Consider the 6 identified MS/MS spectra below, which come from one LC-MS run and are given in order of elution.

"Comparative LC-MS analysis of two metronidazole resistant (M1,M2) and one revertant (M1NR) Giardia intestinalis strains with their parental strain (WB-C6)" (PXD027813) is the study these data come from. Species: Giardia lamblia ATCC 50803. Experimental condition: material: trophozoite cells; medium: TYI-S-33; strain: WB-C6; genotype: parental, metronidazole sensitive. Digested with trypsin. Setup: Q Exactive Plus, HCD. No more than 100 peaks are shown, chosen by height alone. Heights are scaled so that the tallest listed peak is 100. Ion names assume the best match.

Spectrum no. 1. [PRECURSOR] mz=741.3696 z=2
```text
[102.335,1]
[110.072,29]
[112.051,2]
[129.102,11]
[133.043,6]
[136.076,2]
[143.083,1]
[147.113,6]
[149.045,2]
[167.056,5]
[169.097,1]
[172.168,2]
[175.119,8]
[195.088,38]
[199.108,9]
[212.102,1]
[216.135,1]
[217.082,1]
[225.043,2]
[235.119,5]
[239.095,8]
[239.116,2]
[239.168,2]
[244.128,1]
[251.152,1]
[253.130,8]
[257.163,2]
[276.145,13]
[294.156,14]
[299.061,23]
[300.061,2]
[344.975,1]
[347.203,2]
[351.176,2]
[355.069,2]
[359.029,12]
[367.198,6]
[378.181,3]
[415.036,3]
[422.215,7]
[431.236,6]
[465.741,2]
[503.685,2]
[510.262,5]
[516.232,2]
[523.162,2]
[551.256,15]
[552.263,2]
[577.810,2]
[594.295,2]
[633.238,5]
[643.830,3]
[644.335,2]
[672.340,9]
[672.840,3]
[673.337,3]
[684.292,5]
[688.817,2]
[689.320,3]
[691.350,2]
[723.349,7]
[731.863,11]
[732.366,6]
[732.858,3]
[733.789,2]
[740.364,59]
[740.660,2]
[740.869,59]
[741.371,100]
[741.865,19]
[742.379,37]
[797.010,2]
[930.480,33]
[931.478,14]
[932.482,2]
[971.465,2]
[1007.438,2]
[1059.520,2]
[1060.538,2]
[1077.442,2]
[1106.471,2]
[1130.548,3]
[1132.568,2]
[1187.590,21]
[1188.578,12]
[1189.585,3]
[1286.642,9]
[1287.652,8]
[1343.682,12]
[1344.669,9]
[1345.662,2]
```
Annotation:
* 175.12 = y1 +R
* 347.20 = y3 +TA
* 510.26 = y4 +Y
* 930.48 = y8
* 465.74 = y8++
* 1059.52 = y9 +E
* 1130.55 = y10 +A
* 1187.59 = y11 +G
* 594.30 = y11++
* 1286.64 = y12 +V
* 643.83 = y12++
* 1343.68 = y13 +G
* 672.34 = y13++
* 195.09 = b2 +HG
* 294.16 = b3 +V
* 351.18 = b4 +G
* 422.22 = b5 +A
* 551.26 = b6 +E
* 971.47 = b10
* 276.15 = b3-H2O
* 731.86 = precursor-H2O++
* 740.87 = precursor++
* 110.07 = immonium H
* 136.08 = immonium Y
* 552.26 = b6 isotope
* 644.34 = y12++ isotope
* 672.84 = y13++ isotope
* 673.34 = y13++ 2nd isotope
* 732.37 = precursor-H2O++ isotope
* 741.37 = precursor++ isotope
* 931.48 = y8 isotope
* 932.48 = y8 2nd isotope
* 1287.65 = y12 isotope
Putative IDs: {"HGVGAEPSHVYTAR with an M+1 precursor": "very strong"}

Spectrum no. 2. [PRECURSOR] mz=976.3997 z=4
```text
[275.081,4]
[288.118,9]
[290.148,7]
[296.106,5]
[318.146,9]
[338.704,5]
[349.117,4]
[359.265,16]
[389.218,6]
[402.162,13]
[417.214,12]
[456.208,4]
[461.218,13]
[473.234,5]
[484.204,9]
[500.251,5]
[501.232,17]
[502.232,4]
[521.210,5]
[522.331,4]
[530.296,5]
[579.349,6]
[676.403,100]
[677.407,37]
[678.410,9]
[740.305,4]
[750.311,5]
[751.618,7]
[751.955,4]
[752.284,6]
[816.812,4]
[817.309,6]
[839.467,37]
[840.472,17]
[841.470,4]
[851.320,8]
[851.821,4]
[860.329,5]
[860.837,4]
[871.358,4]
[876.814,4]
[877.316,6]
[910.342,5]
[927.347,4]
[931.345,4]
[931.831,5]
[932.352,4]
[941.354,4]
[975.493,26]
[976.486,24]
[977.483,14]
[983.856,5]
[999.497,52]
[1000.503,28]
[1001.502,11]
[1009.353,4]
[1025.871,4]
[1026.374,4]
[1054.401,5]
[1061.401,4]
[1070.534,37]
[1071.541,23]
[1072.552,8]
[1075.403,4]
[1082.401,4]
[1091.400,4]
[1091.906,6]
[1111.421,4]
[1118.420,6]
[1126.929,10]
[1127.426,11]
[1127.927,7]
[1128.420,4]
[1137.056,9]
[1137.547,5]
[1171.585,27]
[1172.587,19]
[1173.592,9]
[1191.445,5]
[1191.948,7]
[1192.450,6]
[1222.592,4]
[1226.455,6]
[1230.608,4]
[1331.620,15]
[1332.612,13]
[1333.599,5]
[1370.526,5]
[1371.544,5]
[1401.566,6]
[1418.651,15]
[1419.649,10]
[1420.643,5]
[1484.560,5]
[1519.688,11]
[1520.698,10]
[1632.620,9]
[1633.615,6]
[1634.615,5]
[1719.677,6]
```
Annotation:
* 359.27 = y3 +VLK
* 522.33 = y4 +Y
* 579.35 = y5 +G
* 676.40 = y6 +P
* 338.70 = y6++
* 839.47 = y7 +Y
* 999.50 = y8 +C[+57.0215]
* 500.25 = y8++
* 1070.53 = y9 +A
* 1171.59 = y10 +T
* 1331.62 = y11 +C[+57.0215]
* 1418.65 = y12 +S
* 1519.69 = y13 +T
* 288.12 = b3 +TDA
* 402.16 = b4 +N
* 501.23 = b5 +V
* 1401.57 = b12
* 1632.62 = b14 +C[+57.0215]A
* 816.81 = b14++
* 1719.68 = b15 +S
* 860.33 = b15++
* 983.86 = b17++ +C[+57.0215]S
* 1091.40 = b19++ +TN
* 1126.93 = b20++ +A
* 1191.45 = b21++ +E
* 484.20 = b5-NH3
* 871.36 = b8-NH3
* 851.32 = b15-H2O++
* 931.35 = b16-H2O++
* 931.83 = b16-NH3++
* 1025.87 = b18-NH3++
* 1082.40 = b19-H2O++
* 1118.42 = b20-NH3++
* 473.23 = a5
* 275.08 = int C[+57.0215]N
* 318.15 = int YPG
* 349.12 = int C[+57.0215]ST
* 417.21 = int PGYV
* 530.30 = int PGYVL
* 502.23 = b5 isotope
* 677.41 = y6 isotope
* 678.41 = y6 2nd isotope
* 817.31 = b14++ isotope
* 840.47 = y7 isotope
* 841.47 = y7 2nd isotope
* 851.82 = b15-H2O++ isotope
* 860.84 = b15++ isotope
* 1000.50 = y8 isotope
* 1001.50 = y8 2nd isotope
* 1026.37 = b18-NH3++ isotope
* 1071.54 = y9 isotope
* 1072.55 = y9 2nd isotope
* 1091.91 = b19++ isotope
* 1127.43 = b20++ isotope
* 1127.93 = b20++ 2nd isotope
* 1128.42 = b20++ 3rd isotope
* 1172.59 = y10 isotope
* 1173.59 = y10 2nd isotope
* 1191.95 = b21++ isotope
* 1192.45 = b21++ 2nd isotope
* 1419.65 = y12 isotope
* 1420.64 = y12 2nd isotope
* 1520.70 = y13 isotope
* 1633.62 = b14 isotope
* 1634.62 = b14 2nd isotope
Putative IDs: {"TDANVC[+57.0215]NLC[+57.0215]HESC[+57.0215]ASC[+57.0215]STNAETSC[+57.0215]TAC[+57.0215]YPGYVLK with an M+2 precursor": "very strong"}

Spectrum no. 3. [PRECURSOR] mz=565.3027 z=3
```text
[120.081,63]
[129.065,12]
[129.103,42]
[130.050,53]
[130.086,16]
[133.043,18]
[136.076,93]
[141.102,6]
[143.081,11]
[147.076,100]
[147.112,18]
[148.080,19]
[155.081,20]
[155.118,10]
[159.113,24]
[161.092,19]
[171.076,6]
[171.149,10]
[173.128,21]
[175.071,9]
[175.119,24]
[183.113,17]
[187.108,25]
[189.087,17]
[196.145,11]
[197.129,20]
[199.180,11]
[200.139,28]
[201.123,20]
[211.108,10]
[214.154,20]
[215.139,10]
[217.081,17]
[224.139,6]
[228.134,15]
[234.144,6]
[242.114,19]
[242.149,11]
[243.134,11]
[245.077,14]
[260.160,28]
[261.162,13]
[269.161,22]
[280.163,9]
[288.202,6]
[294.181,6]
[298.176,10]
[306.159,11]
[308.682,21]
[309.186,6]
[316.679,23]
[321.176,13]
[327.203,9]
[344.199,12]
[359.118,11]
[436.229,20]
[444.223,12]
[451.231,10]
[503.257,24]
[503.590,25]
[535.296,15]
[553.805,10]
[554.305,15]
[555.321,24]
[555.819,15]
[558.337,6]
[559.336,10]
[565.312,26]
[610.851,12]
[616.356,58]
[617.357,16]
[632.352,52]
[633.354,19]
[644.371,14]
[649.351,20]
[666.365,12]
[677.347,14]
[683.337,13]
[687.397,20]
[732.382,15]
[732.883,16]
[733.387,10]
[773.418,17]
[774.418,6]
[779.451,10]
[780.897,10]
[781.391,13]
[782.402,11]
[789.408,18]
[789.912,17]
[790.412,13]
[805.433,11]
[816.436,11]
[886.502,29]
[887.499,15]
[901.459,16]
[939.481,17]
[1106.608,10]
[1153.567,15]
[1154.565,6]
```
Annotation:
* 147.11 = y1 +K
* 234.14 = y2 +S
* 321.18 = y3 +S
* 161.09 = y3++
* 677.35 = y6 +DQL
* 805.43 = y7 +K
* 1106.61 = y10 +STL
* 553.81 = y10++
* 732.38 = y13++ +DEL
* 789.41 = y14++ +N
* 228.13 = b2 +LN
* 129.10 = y1-H2O
* 130.09 = y1-NH3
* 780.90 = y14-NH3++
* 211.11 = b2-NH3
* 200.14 = a2
* 554.31 = y10++ isotope
* 732.88 = y13++ isotope
* 733.39 = y13++ 2nd isotope
* 781.39 = y14-NH3++ isotope
* 789.91 = y14++ isotope
* 790.41 = y14++ 2nd isotope
Putative IDs: {"LNDELSTLKDQLSSK with an M+3 precursor": "strong"}

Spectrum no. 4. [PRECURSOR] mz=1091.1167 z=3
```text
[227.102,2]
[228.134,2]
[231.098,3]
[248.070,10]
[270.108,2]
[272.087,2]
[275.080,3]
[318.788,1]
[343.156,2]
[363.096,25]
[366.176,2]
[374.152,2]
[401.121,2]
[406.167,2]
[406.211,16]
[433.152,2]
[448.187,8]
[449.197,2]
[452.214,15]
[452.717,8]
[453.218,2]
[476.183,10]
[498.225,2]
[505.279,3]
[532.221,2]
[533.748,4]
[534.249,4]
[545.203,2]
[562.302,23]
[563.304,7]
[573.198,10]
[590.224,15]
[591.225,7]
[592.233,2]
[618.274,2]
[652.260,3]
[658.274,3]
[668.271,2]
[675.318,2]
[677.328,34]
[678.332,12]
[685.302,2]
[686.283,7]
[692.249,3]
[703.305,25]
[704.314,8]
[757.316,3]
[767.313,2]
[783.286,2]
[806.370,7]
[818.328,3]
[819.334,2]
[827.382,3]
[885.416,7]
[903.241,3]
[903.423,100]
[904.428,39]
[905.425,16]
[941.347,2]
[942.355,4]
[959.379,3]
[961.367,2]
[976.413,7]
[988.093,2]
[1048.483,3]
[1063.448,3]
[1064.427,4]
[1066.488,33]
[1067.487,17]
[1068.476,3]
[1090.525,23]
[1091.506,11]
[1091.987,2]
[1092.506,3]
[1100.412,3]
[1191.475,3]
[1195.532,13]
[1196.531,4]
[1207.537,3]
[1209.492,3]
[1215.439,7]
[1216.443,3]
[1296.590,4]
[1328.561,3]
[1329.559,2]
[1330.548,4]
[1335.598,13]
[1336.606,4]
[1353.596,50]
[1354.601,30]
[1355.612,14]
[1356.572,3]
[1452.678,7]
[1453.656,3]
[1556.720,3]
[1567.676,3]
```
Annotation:
* 406.21 = y3 +C[+57.0215]VK
* 505.28 = y4 +V
* 562.30 = y5 +G
* 677.33 = y6 +N[+0.9840]
* 806.37 = y7 +E
* 903.42 = y8 +P
* 452.21 = y8++
* 1066.49 = y9 +Y
* 533.75 = y9++
* 1195.53 = y10 +E
* 1296.59 = y11 +T
* 1353.60 = y12 +G
* 1452.68 = y13 +V
* 248.07 = b2 +SC[+57.0215]
* 363.10 = b3 +D
* 476.18 = b4 +L
* 590.22 = b5 +N
* 703.31 = b6 +I
* 818.33 = b7 +D
* 976.41 = b9 +GT
* 1063.45 = b10 +S
* 885.42 = y8-H2O
* 1048.48 = y9-H2O
* 1335.60 = y12-H2O
* 573.20 = b5-NH3
* 685.30 = b6-H2O
* 686.28 = b6-NH3
* 959.38 = b9-NH3
* 448.19 = a4
* 675.32 = a6
* 227.10 = int PE
* 228.13 = int LN
* 231.10 = int TE
* 275.08 = int C[+57.0215]N
* 374.15 = int C[+57.0215]NV
* 433.15 = int SAC[+57.0215]N
* 452.72 = y8++ isotope
* 453.22 = y8++ 2nd isotope
* 534.25 = y9++ isotope
* 563.30 = y5 isotope
* 591.23 = b5 isotope
* 592.23 = b5 2nd isotope
* 678.33 = y6 isotope
* 704.31 = b6 isotope
* 819.33 = b7 isotope
* 904.43 = y8 isotope
* 905.43 = y8 2nd isotope
* 1067.49 = y9 isotope
* 1196.53 = y10 isotope
* 1336.61 = y12-H2O isotope
* 1354.60 = y12 isotope
* 1355.61 = y12 2nd isotope
Putative IDs: {"SC[+57.0215]DLNIDGTSYC[+57.0215]SAC[+57.0215]NVGTEYPEN[+0.9840]GVC[+57.0215]VK with an M+1 precursor": "strong"}

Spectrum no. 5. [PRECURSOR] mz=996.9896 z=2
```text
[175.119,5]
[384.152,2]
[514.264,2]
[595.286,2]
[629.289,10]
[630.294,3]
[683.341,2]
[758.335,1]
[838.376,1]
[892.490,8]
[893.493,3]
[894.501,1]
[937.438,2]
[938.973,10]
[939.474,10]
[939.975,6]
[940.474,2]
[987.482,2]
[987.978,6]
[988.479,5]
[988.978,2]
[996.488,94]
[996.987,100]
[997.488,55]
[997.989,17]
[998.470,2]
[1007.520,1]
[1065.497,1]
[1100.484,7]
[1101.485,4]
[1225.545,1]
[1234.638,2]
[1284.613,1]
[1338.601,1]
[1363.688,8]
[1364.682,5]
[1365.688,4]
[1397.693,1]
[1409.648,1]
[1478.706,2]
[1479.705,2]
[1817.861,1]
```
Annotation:
* 175.12 = y1 +R
* 595.29 = y4 +YQE
* 892.49 = y7 +ALI
* 1007.52 = y8 +D
* 1234.64 = y10 +LN
* 1363.69 = y11 +E
* 1478.71 = y12 +D
* 938.97 = y15++ +REI
* 514.26 = b4
* 629.29 = b5 +D
* 758.34 = b6 +E
* 1100.48 = b9 +LND
* 1284.61 = b11 +AL
* 1397.69 = b12 +I
* 1817.86 = b15 +YQE
* 384.15 = b3-NH3
* 987.48 = precursor-H2O++
* 987.98 = precursor-NH3++
* 996.49 = precursor++
* 630.29 = b5 isotope
* 893.49 = y7 isotope
* 894.50 = y7 2nd isotope
* 939.47 = y15++ isotope
* 939.98 = y15++ 2nd isotope
* 940.47 = y15++ 3rd isotope
* 988.48 = precursor-NH3++ isotope
* 988.98 = precursor-NH3++ 2nd isotope
* 996.99 = precursor++ isotope
* 997.49 = precursor++ 2nd isotope
* 997.99 = precursor++ 3rd isotope
* 1101.49 = b9 isotope
* 1364.68 = y11 isotope
* 1365.69 = y11 2nd isotope
* 1479.71 = y12 isotope
Putative IDs: {"DREIDELNDALIYQER with an M+1 precursor": "very strong"}

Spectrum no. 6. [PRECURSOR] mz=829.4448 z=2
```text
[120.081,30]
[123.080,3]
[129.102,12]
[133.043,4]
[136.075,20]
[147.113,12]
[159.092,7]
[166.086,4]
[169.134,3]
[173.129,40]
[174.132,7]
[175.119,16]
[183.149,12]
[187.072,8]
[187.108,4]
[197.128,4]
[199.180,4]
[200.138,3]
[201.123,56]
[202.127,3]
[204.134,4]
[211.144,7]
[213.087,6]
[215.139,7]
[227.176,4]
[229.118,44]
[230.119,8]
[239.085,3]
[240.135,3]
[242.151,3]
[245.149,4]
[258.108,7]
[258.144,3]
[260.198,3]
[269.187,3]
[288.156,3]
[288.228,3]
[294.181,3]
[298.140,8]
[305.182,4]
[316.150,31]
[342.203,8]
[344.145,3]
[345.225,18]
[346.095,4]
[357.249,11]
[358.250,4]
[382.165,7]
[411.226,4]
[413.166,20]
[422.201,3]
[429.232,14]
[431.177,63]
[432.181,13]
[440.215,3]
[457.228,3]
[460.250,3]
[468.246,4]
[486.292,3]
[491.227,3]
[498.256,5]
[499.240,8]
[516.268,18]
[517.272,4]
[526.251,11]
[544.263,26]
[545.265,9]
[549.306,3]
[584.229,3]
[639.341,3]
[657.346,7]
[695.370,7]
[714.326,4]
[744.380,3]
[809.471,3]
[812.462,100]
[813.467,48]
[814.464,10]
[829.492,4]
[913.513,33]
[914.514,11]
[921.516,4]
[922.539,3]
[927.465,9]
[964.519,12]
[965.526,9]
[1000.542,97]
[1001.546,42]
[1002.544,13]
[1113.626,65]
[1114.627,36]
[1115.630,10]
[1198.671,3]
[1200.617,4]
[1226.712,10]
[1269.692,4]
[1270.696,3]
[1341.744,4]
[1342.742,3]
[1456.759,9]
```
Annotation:
* 175.12 = y1 +R
* 345.23 = y3 +AV
* 460.25 = y4 +D
* 812.46 = y8
* 913.51 = y9 +T
* 1000.54 = y10 +S
* 1113.63 = y11 +L
* 1226.71 = y12 +I
* 1341.74 = y13 +D
* 229.12 = b2 +DL
* 316.15 = b3 +S
* 431.18 = b4 +D
* 544.26 = b5 +I
* 657.35 = b6 +L
* 744.38 = b7 +S
* 298.14 = b3-H2O
* 413.17 = b4-H2O
* 526.25 = b5-H2O
* 639.34 = b6-H2O
* 201.12 = a2
* 288.16 = a3
* 516.27 = a5
* 187.07 = int DA
* 199.18 = int IL-CO
* 227.18 = int IL
* 240.14 = int PAA
* 342.20 = int DIL
* 429.23 = int LSDI
* 468.25 = int PAALD
* 202.13 = a2 isotope
* 230.12 = b2 isotope
* 432.18 = b4 isotope
* 517.27 = a5 isotope
* 545.27 = b5 isotope
* 813.47 = y8 isotope
* 814.46 = y8 2nd isotope
* 914.51 = y9 isotope
* 1001.55 = y10 isotope
* 1002.54 = y10 2nd isotope
* 1114.63 = y11 isotope
* 1115.63 = y11 2nd isotope
* 1342.74 = y13 isotope
Putative IDs: {"DLSDILSTPAALDAVR with an M+1 precursor": "very strong"}